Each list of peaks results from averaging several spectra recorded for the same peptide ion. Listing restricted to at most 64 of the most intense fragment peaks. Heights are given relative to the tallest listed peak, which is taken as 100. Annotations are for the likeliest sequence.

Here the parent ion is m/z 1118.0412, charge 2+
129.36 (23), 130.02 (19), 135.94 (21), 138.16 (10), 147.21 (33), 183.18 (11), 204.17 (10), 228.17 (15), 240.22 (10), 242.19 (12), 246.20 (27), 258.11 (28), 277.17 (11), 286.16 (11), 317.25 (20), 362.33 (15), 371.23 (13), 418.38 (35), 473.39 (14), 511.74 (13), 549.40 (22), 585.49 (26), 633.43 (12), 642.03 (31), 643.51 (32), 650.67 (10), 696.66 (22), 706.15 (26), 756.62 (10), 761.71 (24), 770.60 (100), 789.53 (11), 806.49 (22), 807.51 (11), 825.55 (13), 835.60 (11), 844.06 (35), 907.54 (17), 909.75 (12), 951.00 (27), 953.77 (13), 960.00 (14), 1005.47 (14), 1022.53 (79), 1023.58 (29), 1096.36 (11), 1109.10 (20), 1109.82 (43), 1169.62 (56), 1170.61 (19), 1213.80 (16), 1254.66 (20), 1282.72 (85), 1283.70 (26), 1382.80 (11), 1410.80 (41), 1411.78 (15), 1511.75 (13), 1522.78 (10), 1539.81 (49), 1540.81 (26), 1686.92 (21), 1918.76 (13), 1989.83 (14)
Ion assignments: 147.21 -> y1, 246.20 -> y2, 317.25 -> y3, 418.38 -> y4, 549.40 -> y5, 825.55 -> y7, 1213.80 -> y10, 228.17 -> b2, 643.51 -> b6, 806.49 -> b7, 907.54 -> b8, 1022.53 -> b9, 1169.62 -> b10, 585.49 -> b10(2+), 1282.72 -> b11, 642.03 -> b11(2+), 1410.80 -> b12, 706.15 -> b12(2+), 1539.81 -> b13, 770.60 -> b13(2+), 1686.92 -> b14, 844.06 -> b14(2+), 909.75 -> b15(2+), 960.00 -> b16(2+), 789.53 -> b7-NH3, 1005.47 -> b9-NH3, 1522.78 -> b13-NH3, 1382.80 -> a12, 1109.10 -> precursor-H2O(2+), 1023.58 -> b9 isotope, 1170.61 -> b10 isotope, 1283.70 -> b11 isotope, 1540.81 -> b13 isotope
Best candidate: RATGQEYTDFLQEFMTAVK
Confidence in the match: confident, 99%
Elemental formula: C99H151N25O32S; Explained intensity: 67%; Bond coverage: 14 of 18; Residues the ladder does not order: R1-A2, T3-E6

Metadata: Sample origin: Zea mays. The data were collected using HCD fragmentation. The fragment scans are low resolution (about ±0.5 m/z).